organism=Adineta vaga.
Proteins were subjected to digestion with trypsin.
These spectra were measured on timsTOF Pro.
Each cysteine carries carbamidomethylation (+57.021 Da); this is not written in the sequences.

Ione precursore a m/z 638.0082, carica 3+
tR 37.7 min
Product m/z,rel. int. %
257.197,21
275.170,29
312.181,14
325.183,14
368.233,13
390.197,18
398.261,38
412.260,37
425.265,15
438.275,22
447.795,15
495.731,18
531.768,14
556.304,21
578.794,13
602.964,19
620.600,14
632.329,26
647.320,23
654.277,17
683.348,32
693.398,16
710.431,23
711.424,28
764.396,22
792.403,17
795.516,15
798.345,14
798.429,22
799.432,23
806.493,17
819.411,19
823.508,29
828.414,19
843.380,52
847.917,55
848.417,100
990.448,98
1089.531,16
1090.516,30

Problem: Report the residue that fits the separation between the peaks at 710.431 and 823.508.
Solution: Here the gap is 113.077, a match for leucine or isoleucine (L/I) with its residue mass of 113.084.

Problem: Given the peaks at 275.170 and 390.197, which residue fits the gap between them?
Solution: For a gap of 115.027, the match is aspartate (D), with residue mass 115.027.

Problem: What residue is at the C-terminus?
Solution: Lysine (K).

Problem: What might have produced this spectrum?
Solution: KKEPLNIVFCGHVDAGK (99%)

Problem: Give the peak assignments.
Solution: 275.17 [y3] | 390.20 [y4] | 683.35 [y7] | 843.38 [y8] | 990.45 [y9] | 495.73 [y9 2+] | 1089.53 [y10] | 828.41 [y15 2+] | 257.20 [b2] | 710.43 [b6] | 823.51 [b7] | 412.26 [b7 2+] | 819.41 [b14 2+] | 368.23 [b3-H2O] | 693.40 [b6-NH3] | 806.49 [b7-NH3] | 795.52 [a7] | 632.33 [p-NH3 3+] | 438.28 [int(PLNI)]